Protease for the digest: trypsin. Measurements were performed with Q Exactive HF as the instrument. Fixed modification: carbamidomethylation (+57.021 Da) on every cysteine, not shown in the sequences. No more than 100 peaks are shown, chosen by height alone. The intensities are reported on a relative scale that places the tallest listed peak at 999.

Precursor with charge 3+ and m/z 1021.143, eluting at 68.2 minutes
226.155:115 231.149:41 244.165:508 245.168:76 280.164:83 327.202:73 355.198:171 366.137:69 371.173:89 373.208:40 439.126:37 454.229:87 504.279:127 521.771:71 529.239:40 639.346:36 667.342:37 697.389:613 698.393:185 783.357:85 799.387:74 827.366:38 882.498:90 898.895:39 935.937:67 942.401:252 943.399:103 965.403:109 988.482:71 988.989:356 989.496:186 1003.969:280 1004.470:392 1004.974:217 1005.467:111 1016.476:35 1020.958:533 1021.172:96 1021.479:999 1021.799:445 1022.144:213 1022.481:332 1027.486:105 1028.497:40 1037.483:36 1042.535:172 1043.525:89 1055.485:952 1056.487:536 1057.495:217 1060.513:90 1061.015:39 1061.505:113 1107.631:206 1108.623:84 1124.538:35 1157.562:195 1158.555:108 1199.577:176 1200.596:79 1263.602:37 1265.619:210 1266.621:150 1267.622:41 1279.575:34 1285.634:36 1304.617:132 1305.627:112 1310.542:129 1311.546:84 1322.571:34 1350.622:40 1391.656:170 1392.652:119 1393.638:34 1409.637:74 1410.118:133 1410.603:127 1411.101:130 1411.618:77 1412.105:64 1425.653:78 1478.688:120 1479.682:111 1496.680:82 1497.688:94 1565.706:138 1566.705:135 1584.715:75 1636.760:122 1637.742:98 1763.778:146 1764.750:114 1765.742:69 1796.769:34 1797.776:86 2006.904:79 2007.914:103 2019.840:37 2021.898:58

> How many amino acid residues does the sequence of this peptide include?
The peptide is 26 residues long.

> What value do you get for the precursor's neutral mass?
3060.407 Da, found by subtracting 1.00728 from the m/z and multiplying the difference by 3.

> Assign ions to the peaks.
244.17 (y2), 373.21 (y3), 697.39 (y6), 882.50 (y8), 1042.54 (y9), 521.77 (y9(2+)), 1157.56 (y10), 1304.62 (y11), 1391.66 (y12), 1478.69 (y13), 1565.71 (y14), 783.36 (y14(2+)), 1636.76 (y15), 1796.77 (y16), 898.90 (y16(2+)), 2006.90 (y18), 1003.97 (y18(2+)), 1060.51 (y19(2+)), 1279.58 (y22(2+)), 504.28 (b4), 667.34 (b5), 827.37 (b6), 942.40 (b7), 1055.49 (b8), 1265.62 (b10), 1425.65 (b11), 1496.68 (b12), 2019.84 (b17), 1409.64 (b24(2+)), 226.16 (y2-H2O), 355.20 (y3-H2O), 1037.48 (b8-H2O), 639.35 (a5), 1027.49 (a8), 371.17 (int PLC), 439.13 (int DYC), 454.23 (int PQVE), 529.24 (int PLCAS), 245.17 (y2 M+1), 698.39 (y6 M+1), 943.40 (b7 M+1), 1004.47 (y18(2+) M+1), 1004.97 (y18(2+) M+2), 1005.47 (y18(2+) M+3), 1028.50 (a8 M+1), 1056.49 (b8 M+1), 1057.50 (b8 M+2), 1061.02 (y19(2+) M+1), 1266.62 (b10 M+1), 1267.62 (b10 M+2), 1305.63 (y11 M+1), 1392.65 (y12 M+1), 1479.68 (y13 M+1), 1497.69 (b12 M+1), 1566.71 (y14 M+1), 2007.91 (y18 M+1)

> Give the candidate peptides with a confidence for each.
{"KLFDYCDIPLCASSSFDCGKPQVEPK": "99%"}

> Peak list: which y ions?
y2, y3, y6, y8, y9, y10, y11, y12, y13, y14, y15, y16, y18, y19 and y22.

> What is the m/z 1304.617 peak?
At m/z 1304.617: y11, corresponding to the last 11 residues (FDCGKPQVEPK), charge 1+.

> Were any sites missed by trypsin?
The number of missed sites is 1: after K1.

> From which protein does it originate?
Apolipoprotein(a) (LPA, P08519), residues 1789 to 1814.